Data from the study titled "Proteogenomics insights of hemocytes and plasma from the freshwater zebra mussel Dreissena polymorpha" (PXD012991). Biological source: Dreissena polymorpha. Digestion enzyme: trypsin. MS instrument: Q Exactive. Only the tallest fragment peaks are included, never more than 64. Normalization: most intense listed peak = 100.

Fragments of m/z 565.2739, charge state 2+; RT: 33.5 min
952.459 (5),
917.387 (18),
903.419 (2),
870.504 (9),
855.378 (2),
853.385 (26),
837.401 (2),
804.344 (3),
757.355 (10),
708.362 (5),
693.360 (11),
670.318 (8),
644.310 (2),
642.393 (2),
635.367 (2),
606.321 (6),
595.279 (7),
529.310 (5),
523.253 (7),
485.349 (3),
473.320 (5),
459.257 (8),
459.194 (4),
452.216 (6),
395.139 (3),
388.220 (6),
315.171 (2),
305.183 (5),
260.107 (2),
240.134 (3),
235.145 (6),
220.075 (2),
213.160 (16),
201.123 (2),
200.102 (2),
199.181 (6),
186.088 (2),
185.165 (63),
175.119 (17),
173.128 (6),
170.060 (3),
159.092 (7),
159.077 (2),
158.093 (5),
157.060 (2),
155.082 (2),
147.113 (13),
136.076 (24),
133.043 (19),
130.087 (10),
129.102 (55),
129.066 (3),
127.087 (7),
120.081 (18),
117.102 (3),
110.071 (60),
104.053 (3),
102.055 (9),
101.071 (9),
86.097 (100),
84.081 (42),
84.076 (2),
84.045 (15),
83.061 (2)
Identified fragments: 147.113 y(1) +K, 305.183 y(3) +GT, 452.216 y(4) +M[+15.9949], 523.253 y(5) +A, 670.318 y(6) +F, 757.355 y(7) +S, 917.387 y(8) +C[+57.0215], 459.194 y(8)++, 213.160 b(2) +IV, 129.102 y(1)-H2O, 130.087 y(1)-NH3, 388.220 y(4)-CH4SO, 459.257 y(5)-CH4SO, 606.321 y(6)-CH4SO, 693.360 y(7)-CH4SO, 853.385 y(8)-CH4SO, 952.459 y(9)-CH4SO, 185.165 a(2), 395.139 int. C[+57.0215]SF, 84.081 imm. K-NH3, 86.097 imm. L/I, 104.053 imm. M, 120.081 imm. F, 133.043 imm. C(cam)
What it could be:
  IVC[+57.0215]SFAM[+15.9949]GTK (secure, 99%)
Molecular formula: C48H80N12O15S2
Calculated mass: 1128.5308 Da
Error: +2.2 ppm
Share of listed intensity explained: 64%
Cleavages seen: 7 of 9
Precursor neutral mass: 1128.533 Da
Order taken from the database: I1-V2, G8-T9